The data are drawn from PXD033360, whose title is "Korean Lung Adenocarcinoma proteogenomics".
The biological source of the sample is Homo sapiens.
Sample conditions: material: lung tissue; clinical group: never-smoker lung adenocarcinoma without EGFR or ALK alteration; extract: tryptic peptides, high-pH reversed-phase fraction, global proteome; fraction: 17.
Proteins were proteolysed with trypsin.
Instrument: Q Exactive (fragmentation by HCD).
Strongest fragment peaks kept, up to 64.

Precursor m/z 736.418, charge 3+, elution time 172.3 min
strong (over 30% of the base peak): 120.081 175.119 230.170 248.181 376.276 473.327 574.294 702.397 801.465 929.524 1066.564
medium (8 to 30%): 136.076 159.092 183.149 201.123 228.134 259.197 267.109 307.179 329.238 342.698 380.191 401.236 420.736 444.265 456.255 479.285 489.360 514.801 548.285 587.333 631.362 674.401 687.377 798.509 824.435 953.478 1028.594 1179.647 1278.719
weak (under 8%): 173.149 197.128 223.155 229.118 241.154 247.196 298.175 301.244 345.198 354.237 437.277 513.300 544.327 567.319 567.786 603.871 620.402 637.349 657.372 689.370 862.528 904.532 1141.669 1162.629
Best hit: [TMT6plex]-VNTSAVQVLIEHIGNLDR
Est. probability: 99%
Other contenders: none found
Modified residues: a TMT 6/10/11-plex tag on the N-terminus; Molecular formula: C93[13C]4H164N27[15N]O30; Monoisotopic mass: 2206.2273 Da; Intensity explained: 49%; Bonds covered: 13 of 17; From protein: Clathrin heavy chain 1 (CLTC, Q00610); Observed mass: 2206.232 Da; Termini: one end was not made by the enzyme
Annotated peaks: tag ion = 230.170, b5 = 702.397, b7 = 929.524, b6 = 801.465, y5 = 574.294, y1 = 175.119, y9 = 1066.564, y7 = 824.435, y8 = 953.478, b4 = 631.362, y6 = 687.377, y10 = 1179.647, b1 = 329.238, b8 = 1028.594, a5 = 674.401, y11 = 1278.719, internal-IEH = 380.191, b3 = 544.327, b9 = 1141.669, y10-NH3 = 1162.629, a1 = 301.244